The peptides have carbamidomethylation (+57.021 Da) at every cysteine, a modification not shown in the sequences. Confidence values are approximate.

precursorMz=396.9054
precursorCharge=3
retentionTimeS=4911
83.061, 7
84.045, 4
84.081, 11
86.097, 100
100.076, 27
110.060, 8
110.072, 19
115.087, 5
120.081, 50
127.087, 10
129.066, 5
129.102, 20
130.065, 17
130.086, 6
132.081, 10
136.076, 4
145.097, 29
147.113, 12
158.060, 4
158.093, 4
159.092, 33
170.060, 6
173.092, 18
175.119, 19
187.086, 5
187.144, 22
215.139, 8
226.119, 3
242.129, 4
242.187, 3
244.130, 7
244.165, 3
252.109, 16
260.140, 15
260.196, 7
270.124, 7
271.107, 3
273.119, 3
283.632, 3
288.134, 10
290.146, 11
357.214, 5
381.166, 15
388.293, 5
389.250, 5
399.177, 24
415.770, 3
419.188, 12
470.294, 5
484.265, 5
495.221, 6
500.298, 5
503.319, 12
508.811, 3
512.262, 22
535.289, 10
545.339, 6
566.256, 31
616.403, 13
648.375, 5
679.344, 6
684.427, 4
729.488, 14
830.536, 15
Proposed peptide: ATWTLIDKLK - very high
Chemical formula: C56H93N13O15
Monoisotopic mass: 1187.6914 Da
Error: +2.5 ppm
Share of listed intensity explained: 40%
Bond coverage: 8 of 9
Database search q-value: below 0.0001
Neutral mass: 1187.694 Da
Stretches of unproven order: A1-T2
Peak identities:
| m/z | ion |
|---|---|
| 84.08 | imm(K-NH3) |
| 86.10 | imm(L/I) |
| 129.10 | y1-H2O |
| 130.09 | y1-NH3 |
| 145.10 | a2 |
| 147.11 | y1 |
| 159.09 | imm(W) |
| 173.09 | b2 |
| 242.19 | y2-H2O |
| 260.20 | y2 |
| 357.21 | int IDK |
| 388.29 | y3 |
| 415.77 | y7 2+ |
| 470.29 | int LIDK |
| 500.30 | y8-NH3 2+ |
| 503.32 | y4 |
| 508.81 | y8 2+ |
| 616.40 | y5 |
| 729.49 | y6 |
| 830.54 | y7 |

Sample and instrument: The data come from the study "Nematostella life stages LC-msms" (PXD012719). This one is from Nematostella vectensis. Protease for the digest: trypsin. Fragmentation by HCD; spectra measured on Q Exactive.